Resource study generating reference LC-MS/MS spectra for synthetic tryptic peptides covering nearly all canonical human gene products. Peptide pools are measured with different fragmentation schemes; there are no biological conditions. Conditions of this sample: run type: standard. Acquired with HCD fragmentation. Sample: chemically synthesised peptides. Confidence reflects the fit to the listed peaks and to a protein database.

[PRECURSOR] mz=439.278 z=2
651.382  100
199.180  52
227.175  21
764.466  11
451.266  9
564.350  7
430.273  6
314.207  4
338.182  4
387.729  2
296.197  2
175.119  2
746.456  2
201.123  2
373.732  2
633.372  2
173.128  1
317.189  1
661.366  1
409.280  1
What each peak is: 175.119 -> y1+ +R, 338.182 -> y2+ +Y, 451.266 -> y3+ +L, 564.350 -> y4+ +L, 651.382 -> y5+ +S, 764.466 -> y6+ +L, 227.175 -> b2+ +LL, 314.207 -> b3+ +S, 633.372 -> y5-H2O+, 317.189 -> y5-H2O++, 746.456 -> y6-H2O+, 373.732 -> y6-H2O++, 296.197 -> b3-H2O+, 409.280 -> b4-H2O+, 199.180 -> a2+, 430.273 -> parent-H2O++, 173.128 -> internal LS-CO, 201.123 -> internal LS
Peptide candidates:
1. LLSLLYR: 0.99
Modified residues: none
Molecular formula: C42H72N10O10
Explained intensity: 98%
Precursor neutral mass: 876.541 Da
Stretches of unproven order: none